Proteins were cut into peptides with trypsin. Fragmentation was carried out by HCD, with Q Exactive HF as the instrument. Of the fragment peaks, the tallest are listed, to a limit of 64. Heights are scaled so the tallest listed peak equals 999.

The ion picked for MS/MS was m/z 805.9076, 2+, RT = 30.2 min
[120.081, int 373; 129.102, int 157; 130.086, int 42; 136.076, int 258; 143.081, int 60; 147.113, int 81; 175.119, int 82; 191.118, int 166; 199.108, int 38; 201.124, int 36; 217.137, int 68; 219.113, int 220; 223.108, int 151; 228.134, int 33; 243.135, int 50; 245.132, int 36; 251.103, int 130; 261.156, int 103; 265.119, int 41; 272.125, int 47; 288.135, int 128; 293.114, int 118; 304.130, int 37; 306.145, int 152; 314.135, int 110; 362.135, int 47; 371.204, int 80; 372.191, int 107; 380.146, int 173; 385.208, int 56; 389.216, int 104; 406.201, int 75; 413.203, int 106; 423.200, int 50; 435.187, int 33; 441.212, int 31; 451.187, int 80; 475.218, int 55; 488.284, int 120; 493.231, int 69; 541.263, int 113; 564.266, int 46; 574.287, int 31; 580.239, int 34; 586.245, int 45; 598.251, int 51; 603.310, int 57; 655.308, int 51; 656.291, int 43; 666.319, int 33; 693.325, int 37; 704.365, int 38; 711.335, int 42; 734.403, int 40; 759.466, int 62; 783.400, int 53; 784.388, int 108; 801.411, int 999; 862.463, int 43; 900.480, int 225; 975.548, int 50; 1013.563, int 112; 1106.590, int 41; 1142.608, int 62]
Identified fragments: 120.081 (immonium F), 129.102 (y(1)-18), 130.086 (y(1)-17), 136.076 (immonium Y), 147.113 (y(1)), 191.118 (a(2)), 199.108 (internal PT), 219.113 (b(2)), 223.108 (internal SY-28), 228.134 (internal VQ), 243.135 (internal EL), 251.103 (internal SY), 261.156 (y(2)), 265.119 (internal YE-28), 288.135 (b(3)-18), 293.114 (internal YE), 306.145 (b(3)), 314.135 (internal PTD), 362.135 (internal SYE-18), 371.204 (y(3)-18), 372.191 (y(3)-17), 380.146 (internal SYE), 389.216 (y(3)), 406.201 (internal YEL), 413.203 (internal VPTD), 488.284 (y(4)), 493.231 (internal SYEL), 541.263 (internal PTDVQ), 580.239 (b(5)-18), 598.251 (b(5)), 603.310 (y(5)), 655.308 (internal PTDVQN), 693.325 (b(6)-18), 704.365 (y(6)), 711.335 (b(6)), 783.400 (y(7)-18), 784.388 (y(7)-17), 801.411 (y(7)), 900.480 (y(8)), 1013.563 (y(9)), 1142.608 (y(10))
Possible peptides:
#1 FASYELVPTDVQNK: confident
Modified residues: none
Chemical formula: C73H111N17O24
Cleavages seen: 12 of 13
Order taken from the database: F1-A2